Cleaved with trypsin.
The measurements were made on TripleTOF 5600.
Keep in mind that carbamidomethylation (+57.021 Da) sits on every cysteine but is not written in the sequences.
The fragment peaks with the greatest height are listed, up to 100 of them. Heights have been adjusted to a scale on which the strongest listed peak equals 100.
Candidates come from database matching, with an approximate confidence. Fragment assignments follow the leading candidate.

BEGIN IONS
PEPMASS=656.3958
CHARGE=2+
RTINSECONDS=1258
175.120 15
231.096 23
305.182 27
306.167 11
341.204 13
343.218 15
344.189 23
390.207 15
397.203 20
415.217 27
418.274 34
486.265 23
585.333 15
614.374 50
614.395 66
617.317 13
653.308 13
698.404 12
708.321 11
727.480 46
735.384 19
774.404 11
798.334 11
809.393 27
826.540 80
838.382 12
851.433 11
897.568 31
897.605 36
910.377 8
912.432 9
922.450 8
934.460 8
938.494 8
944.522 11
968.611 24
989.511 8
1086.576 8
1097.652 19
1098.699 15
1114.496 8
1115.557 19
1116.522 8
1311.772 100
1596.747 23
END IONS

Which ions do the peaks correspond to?
305.18 -> y_3+; 397.20 -> b_4-H2O+; 415.22 -> b_4+; 486.27 -> b_5+; 585.33 -> b_6+; 614.40 -> y_6+; 698.40 -> b_7+; 727.48 -> y_7+; 826.54 -> y_8+; 897.57 -> y_9+; 968.61 -> y_10+; 1097.65 -> y_11+

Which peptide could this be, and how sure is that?
LTEAAVLPVIGTK
Posterior probability: 99%

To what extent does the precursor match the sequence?
A theoretical m/z of 656.3978 puts the error at -3.0 ppm.

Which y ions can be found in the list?
y3, y6, y7, y8, y9, y10 and y11.

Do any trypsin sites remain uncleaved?
No site was missed.